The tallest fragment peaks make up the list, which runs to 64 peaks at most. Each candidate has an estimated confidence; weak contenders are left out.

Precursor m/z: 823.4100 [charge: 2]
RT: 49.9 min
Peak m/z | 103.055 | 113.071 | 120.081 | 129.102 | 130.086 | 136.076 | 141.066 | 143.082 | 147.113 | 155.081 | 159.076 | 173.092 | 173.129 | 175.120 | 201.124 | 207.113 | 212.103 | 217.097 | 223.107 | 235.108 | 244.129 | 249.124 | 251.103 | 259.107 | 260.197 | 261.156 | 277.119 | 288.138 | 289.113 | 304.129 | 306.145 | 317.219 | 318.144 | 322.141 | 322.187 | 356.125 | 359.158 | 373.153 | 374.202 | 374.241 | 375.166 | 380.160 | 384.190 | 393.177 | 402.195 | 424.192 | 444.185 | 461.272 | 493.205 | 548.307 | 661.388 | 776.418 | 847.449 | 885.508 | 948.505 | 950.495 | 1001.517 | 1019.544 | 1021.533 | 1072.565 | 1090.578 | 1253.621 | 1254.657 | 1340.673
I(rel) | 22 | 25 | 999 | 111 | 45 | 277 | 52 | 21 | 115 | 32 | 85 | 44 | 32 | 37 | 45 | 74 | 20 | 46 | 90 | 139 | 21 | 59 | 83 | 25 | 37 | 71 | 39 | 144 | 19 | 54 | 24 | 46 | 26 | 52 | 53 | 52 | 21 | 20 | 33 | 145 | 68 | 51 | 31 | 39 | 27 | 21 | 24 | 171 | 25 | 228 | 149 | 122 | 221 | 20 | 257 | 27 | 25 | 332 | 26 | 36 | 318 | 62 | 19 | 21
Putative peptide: GTFSYAATADLSSGGIK
Confidence: 0.99
Mods: none | Elemental formula: C72H112N18O26 | Error: +3.6 ppm | Bonds covered: 15 of 16 | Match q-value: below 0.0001 | Protein match: Zn-dependent protease (HMPREF9195_00437, A0AA87NUG7) | Protein positions: 60-76 | Neutral mass: 1644.805 Da | Order taken from the database: G1-T2
Peak annotations: 120.081 imm F; 1019.544 y11; 1090.578 y12; 136.076 imm Y; 948.505 y10; 548.307 y6; 847.449 y9; 461.272 y5; 661.388 y7; 374.241 y4; 288.138 b3-H2O; 235.108 internal FS; 776.418 y8; 147.113 y1; 129.102 y1-H2O; 223.107 internal SY-CO; 159.076 b2; 251.103 internal SY; 207.113 internal FS-CO; 375.166 b4-H2O; 249.124 internal TF; 304.129 internal SYA-H2O; 322.141 internal SYA; 141.066 b2-H2O; 217.097 internal FS-H2O; 317.219 y3; 201.124 internal LS; 130.086 y1-NH3; 173.092 internal AT; 393.177 b4; 260.197 y2; 1072.565 y12-H2O; 155.081 internal AT-H2O; 173.129 internal LS-CO; 1001.517 y11-H2O; 306.145 b3; 143.082 internal AA; 359.158 internal ATAD; 1340.673 y14; 244.129 internal AAT; 289.113 internal SSGG

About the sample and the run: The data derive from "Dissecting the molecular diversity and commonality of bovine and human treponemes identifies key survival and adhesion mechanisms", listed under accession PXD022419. The sample: material: cell pellet. Cleaved with trypsin. The mass spectrometer was Q Exactive.